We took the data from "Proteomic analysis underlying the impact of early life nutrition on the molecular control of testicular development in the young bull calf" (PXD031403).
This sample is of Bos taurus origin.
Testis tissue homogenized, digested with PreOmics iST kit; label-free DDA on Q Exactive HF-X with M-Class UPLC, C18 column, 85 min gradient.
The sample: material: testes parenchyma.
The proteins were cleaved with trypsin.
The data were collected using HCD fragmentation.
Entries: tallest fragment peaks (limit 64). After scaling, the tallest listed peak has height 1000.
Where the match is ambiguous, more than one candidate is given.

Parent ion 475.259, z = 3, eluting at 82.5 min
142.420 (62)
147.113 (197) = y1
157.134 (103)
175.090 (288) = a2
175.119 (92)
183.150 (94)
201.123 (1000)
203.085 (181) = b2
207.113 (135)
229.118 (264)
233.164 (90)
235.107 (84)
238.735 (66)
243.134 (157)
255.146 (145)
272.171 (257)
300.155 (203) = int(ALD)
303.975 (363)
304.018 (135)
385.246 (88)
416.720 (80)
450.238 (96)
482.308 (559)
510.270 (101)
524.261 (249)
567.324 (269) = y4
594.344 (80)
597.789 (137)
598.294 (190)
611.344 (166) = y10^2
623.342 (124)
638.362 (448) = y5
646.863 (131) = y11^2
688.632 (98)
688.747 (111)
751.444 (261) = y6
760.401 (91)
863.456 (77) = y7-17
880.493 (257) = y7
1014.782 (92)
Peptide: MALDIEIATYRK
Confidence: 0.99
Modifications: none
Formula: C63H106N16O19S
Backbone bonds with an ion: 7 of 11
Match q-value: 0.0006
Order taken from the database: L3-I5, T9-R11